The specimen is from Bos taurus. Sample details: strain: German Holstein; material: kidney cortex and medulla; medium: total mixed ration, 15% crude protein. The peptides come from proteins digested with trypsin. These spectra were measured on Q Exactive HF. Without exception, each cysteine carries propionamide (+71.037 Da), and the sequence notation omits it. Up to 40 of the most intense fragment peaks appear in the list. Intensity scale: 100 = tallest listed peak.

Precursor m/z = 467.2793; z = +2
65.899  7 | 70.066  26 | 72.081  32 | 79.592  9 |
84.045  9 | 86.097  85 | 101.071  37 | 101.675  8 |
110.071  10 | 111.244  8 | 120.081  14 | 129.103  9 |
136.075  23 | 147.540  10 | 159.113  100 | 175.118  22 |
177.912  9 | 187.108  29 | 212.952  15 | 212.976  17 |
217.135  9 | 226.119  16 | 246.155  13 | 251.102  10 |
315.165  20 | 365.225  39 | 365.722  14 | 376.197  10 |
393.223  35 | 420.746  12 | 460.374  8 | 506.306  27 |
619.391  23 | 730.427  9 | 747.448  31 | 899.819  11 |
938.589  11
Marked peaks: 175.12 y1 +R | 246.16 y2 +A | 393.22 y3 +F | 506.31 y4 +L | 619.39 y5 +L | 747.45 y6 +Q | 187.11 b2 +SV | 315.17 b3 +Q | 376.20 y3-NH3 | 730.43 y6-NH3 | 159.11 a2 | 72.08 imm. V | 84.05 imm. Q-NH3 | 86.10 imm. L/I | 101.07 imm. Q | 120.08 imm. F
Shortlist: {"SVQLLFAR": "99%"}
Mods: none
Intensity explained: 64%
Bonds covered: 6 of 7
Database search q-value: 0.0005
Measured neutral mass: 932.544 Da